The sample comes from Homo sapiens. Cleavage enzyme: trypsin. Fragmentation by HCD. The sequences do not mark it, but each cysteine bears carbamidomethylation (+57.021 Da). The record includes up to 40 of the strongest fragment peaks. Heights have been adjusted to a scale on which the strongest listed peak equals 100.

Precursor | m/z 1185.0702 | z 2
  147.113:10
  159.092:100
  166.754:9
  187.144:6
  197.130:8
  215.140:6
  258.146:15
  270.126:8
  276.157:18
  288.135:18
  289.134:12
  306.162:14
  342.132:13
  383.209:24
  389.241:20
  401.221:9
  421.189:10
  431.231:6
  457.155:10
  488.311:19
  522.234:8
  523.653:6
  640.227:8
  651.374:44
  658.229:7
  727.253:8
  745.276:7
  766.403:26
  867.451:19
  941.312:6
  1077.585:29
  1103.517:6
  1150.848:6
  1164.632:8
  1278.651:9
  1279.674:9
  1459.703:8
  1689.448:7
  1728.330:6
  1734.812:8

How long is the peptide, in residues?
Peptide length = 21 residues.

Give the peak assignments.
y1 +K = 147.113; y2 +E = 276.157; y3 +I = 389.241; y4 +V = 488.311; y5 +Y = 651.374; y6 +N[+0.9840] = 766.403; y7 +T = 867.451; y9 +PI = 1077.585; y16 = 1734.812; b2 +LT = 215.140; b3 +W = 401.221; y2-H2O = 258.146; b2-H2O = 197.130; b3-H2O = 383.209; a2 = 187.144; int(TW-H2O) = 270.126; int(TW) = 288.135; int(PED) = 342.132; int(WFS) = 421.189; int(TWFS) = 522.234; immonium W = 159.092

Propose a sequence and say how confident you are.
LTWFSPEDDGGSPITN[+0.9840]YVIEK
Certainty: 99%
Lower-ranked matches: nothing close

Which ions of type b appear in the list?
b2 and b3.

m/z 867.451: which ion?
m/z 867.451 = y7; the last 7 residues (TNYVIEK), charge 1+.